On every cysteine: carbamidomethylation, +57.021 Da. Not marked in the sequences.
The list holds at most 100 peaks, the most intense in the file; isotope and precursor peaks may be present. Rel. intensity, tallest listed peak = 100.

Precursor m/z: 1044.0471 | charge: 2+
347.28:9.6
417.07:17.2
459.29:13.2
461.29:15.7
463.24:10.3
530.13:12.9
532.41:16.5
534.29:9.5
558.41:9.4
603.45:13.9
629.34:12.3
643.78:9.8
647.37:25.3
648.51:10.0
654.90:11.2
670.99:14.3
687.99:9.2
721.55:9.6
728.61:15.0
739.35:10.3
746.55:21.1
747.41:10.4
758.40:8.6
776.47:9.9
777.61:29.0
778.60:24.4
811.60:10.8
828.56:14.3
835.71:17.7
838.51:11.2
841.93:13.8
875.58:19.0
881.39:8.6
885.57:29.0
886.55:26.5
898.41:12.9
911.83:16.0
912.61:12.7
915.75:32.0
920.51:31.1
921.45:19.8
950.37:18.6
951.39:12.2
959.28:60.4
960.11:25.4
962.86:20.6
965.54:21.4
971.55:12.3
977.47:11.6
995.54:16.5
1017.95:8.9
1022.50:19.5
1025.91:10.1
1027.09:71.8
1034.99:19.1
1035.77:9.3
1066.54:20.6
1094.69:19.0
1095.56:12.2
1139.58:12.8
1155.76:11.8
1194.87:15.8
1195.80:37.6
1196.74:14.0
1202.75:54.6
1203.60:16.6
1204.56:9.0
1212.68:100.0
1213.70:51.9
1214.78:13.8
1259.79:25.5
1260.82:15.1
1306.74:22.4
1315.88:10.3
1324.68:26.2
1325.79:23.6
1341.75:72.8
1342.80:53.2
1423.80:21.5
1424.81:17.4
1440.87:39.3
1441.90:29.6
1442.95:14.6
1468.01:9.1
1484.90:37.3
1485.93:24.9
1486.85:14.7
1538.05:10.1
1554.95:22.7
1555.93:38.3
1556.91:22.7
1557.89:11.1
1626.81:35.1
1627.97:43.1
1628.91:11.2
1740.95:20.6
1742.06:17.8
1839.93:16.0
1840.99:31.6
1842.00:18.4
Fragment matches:
  347.28 y3 +VTK
  461.29 y4 +N
  532.41 y5 +A
  603.45 y6 +A
  828.56 y8 +PQ
  885.57 y9 +G
  1155.76 y11 +NR
  1212.68 y12 +G
  1341.75 y13 +E
  1440.87 y14 +V
  777.61 y15++ +I
  915.75 y17++ +FE
  959.28 y18++ +S
  534.29 b5
  647.37 b6 +I
  746.55 b7 +V
  875.58 b8 +E
  1202.75 b11 +GNR
  1259.79 b12 +G
  1484.90 b14 +PQ
  1555.93 b15 +A
  1626.81 b16 +A
  1740.95 b17 +N
  1839.93 b18 +V
  920.51 b18++
  811.60 y8-NH3
  1423.80 y14-NH3
  629.34 b6-H2O
  728.61 b7-H2O
  1034.99 p-H2O++
  648.51 b6 isotope
  747.41 b7 isotope
  1203.60 b11 isotope
  1213.70 y12 isotope
  1260.82 b12 isotope
  1342.80 y13 isotope
  1424.81 y14-NH3 isotope
  1441.90 y14 isotope
  1485.93 b14 isotope
  1556.91 b15 isotope
  1627.97 b16 isotope
  1742.06 b17 isotope
Best match: AVSFEIVEGNRGPQAANVTK
ID confidence: very strong
Runners-up: n/a
Peptide ends: one end was not made by the enzyme; Order not fixed by the main ion series: A1-V2, F4-E5, N10-R11, P13-Q14, T19-K20

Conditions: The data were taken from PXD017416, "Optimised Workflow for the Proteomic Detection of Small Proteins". Species of origin: Bacillus subtilis subsp. subtilis str. 168. The sample: strain: 168 trp+; material: cells (intracellular proteins); extract: Lys-C digest; method: LTQ Orbitrap Elite, CID. Frag. method: CID. Fragment tolerance: 0.5 m/z.